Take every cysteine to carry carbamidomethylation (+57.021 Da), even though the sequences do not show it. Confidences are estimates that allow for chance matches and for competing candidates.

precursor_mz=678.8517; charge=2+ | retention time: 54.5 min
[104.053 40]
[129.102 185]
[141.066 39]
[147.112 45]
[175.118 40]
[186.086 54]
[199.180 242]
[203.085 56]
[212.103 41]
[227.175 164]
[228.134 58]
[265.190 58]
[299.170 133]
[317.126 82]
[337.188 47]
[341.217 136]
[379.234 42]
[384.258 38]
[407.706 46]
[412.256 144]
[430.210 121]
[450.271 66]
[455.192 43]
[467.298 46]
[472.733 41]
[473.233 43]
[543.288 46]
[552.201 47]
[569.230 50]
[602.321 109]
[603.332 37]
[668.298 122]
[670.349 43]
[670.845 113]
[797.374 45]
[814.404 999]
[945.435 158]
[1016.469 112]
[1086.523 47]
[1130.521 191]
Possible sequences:
1) ILNAMPDNQNVK, near certain
Modified residues: none
Molecular formula: C57H97N17O19S
Calculated monoisotopic mass: 1355.6867 Da
Matched intensity: 83%
Bonds covered: 6 of 11
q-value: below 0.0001
Protein: Chaperone protein HtpG (htpG, A0ABN3ZK14)
Taxon: Bacillus atrophaeus
Observed mass: 1355.689 Da
Fragment annotation: M immonium (104.053) | y1-H2O+ (129.102) | y1+ (147.112) | NA internal (186.086) | a2+ (199.180) | AM internal (203.085) | b2+ (227.175) | LN internal (228.134) | LNA internal (299.170) | NAM internal (317.126) | b3+ (341.217) | a4+ (384.258) | y7++ (407.706) | b4+ (412.256) | LNAM internal (430.210) | y8++ (473.233) | b5+ (543.288) | PDNQN internal (569.230) | y5+ (602.321) | PDNQNV internal (668.298) | precursor-NH3++ (670.349) | y7-NH3+ (797.374) | y7+ (814.404) | y8+ (945.435) | y9+ (1016.469) | y10+ (1130.521)

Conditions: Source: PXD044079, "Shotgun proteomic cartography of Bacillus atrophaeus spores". Source species: Bacillus atrophaeus ATCC 9372. Sample conditions: strain: ATCC 9372; material: spores; extract: SDS-PAGE single band, trypsin digest. Digestion: trypsin. The measurements were made on Q Exactive HF.